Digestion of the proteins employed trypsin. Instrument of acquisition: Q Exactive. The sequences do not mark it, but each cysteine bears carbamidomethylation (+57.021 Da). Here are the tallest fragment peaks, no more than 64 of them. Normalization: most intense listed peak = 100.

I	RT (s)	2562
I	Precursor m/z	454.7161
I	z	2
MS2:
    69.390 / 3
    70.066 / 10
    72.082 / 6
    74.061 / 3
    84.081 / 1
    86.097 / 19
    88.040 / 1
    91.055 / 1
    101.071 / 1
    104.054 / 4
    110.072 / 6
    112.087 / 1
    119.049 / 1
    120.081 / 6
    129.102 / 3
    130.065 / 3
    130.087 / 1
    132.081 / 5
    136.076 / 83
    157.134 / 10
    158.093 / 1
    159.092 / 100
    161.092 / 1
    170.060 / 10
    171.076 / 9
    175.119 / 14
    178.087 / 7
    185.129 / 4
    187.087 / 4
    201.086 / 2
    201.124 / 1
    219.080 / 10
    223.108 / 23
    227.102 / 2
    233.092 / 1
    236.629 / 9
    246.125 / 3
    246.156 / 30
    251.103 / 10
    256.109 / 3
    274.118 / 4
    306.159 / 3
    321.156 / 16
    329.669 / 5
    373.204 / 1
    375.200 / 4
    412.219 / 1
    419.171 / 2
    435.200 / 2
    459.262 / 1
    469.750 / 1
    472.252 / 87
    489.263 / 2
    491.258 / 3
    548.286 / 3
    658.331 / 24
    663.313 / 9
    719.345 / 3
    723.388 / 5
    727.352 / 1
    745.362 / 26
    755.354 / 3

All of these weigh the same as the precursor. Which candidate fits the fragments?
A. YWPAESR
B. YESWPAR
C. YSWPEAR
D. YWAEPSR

C fits best. The b and y ion matches total 2 for A, 3 for B, 9 for C and 2 for D.

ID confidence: confident, 99%
Fragment matches:
- 70.066: immonium P
- 112.087: immonium R-NH3
- 136.076: immonium Y
- 158.093: y1-NH3
- 159.092: immonium W
- 175.119: y1
- 201.086: int EA
- 223.108: a2
- 227.102: int PE
- 233.092: b2-H2O
- 236.629: y4 2+
- 246.125: int SW-CO
- 246.156: y2
- 251.103: b2
- 256.109: int SW-H2O
- 274.118: int SW
- 321.156: y5-NH3 2+
- 329.669: y5 2+
- 375.200: y3
- 419.171: b3-H2O
- 472.252: y4
- 658.331: y5
- 727.352: y6-H2O
- 745.362: y6